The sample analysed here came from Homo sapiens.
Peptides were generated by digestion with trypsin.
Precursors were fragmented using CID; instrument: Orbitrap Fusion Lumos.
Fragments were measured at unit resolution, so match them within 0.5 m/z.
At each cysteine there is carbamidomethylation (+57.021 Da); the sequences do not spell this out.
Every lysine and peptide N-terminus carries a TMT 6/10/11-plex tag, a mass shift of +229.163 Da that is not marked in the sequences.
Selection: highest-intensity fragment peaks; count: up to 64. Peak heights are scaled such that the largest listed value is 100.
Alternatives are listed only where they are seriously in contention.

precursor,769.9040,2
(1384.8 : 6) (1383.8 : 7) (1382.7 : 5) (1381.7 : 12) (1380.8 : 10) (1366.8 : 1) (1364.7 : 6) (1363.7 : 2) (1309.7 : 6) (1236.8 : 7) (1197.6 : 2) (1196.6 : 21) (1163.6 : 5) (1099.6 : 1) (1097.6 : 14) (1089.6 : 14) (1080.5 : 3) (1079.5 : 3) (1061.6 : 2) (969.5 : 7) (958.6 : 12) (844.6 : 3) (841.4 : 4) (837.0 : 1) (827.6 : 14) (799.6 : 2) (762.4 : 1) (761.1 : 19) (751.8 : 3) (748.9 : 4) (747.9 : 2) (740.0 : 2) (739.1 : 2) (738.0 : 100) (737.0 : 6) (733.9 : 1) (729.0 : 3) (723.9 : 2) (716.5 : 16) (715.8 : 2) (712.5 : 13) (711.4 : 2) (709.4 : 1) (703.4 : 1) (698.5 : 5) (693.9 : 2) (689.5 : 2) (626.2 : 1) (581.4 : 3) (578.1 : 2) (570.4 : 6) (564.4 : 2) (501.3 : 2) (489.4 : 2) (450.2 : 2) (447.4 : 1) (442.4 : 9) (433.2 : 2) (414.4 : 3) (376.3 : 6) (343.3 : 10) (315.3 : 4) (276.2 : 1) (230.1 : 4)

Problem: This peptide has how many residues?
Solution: 10 residues.

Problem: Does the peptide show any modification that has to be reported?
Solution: None to report.

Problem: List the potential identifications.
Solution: LVQQEMMFQR, 0.99

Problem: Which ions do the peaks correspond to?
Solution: {"a1": 315.3, "b1": 343.3, "a2": 414.4, "b2": 442.4, "b3": 570.4, "y4": 581.4, "b4": 698.5, "y5": 712.5, "parent-18^2+": 761.1, "b5": 827.6, "y6": 841.4, "b6": 958.6, "y7": 969.5, "y8-18": 1079.5, "b7": 1089.6, "y8": 1097.6, "y9": 1196.6, "y9 13C": 1197.6, "b8": 1236.8, "b9": 1364.7}

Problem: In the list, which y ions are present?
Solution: y4, y5, y6, y7, y8 and y9.

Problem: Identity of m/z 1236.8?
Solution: m/z: 1236.8 | Ion: b8 | Description: the first 8 residues (LVQQEMMF), charge 1+

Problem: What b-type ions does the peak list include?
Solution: b1, b2, b3, b4, b5, b6, b7, b8 and b9.